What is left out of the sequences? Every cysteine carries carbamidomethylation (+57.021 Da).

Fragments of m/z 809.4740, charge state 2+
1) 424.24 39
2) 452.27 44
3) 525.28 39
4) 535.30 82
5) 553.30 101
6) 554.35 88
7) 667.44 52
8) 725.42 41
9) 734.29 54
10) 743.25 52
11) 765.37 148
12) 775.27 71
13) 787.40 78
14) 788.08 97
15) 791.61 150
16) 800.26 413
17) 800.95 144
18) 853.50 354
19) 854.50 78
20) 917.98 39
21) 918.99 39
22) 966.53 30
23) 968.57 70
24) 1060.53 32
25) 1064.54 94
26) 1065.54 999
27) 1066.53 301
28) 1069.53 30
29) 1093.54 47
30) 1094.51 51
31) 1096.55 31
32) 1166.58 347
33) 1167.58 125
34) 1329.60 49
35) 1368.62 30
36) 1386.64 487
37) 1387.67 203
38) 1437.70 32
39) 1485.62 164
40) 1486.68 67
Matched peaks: 554.35 [y4], 667.44 [y5 +I], 853.50 [y6 +W], 968.57 [y7 +D], 1065.54 [y8 +P], 1166.58 [y9 +T], 1329.60 [y10 +Y], 1386.64 [y11 +G], 1485.62 [y12 +V], 452.27 [b4], 553.30 [b5 +T], 765.37 [b7 +PD], 1064.54 [b9 +WI], 1437.70 [b12 +FLL], 1368.62 [y11-H2O], 535.30 [b5-H2O], 424.24 [a4], 525.28 [a5], 800.26 [precursor-H2O++], 854.50 [y6 M+1], 1066.53 [y8 M+1], 1167.58 [y9 M+1], 1387.67 [y11 M+1], 1486.68 [y12 M+1]
Best hit: K[Label:2H(4)]VGYTPDWIFLLR[Label:13C(6)]
Confidence: 99%
Modifications: a SILAC label on K1 and a heavy SILAC label on R13
Chemical formula: C73[13C]6H114[2H]4N18O18
Theoretical neutral mass: 1616.9324 Da
Error: +0.7 ppm
Explained intensity: 82%
Cleavages seen: 10 of 12
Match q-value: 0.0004
Measured neutral mass: 1616.933 Da
Residues whose order the peaks leave open: F10-L12

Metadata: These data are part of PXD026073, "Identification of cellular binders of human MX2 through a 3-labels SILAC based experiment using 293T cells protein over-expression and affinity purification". Sample source (organism): Homo sapiens. Recorded for this sample: strain: 293T; material: cell lysate; extract: streptavidin affinity purification. Protein cleavage by trypsin. Spectra from LTQ Orbitrap Velos. Expect fragment mass errors of up to 0.5 m/z.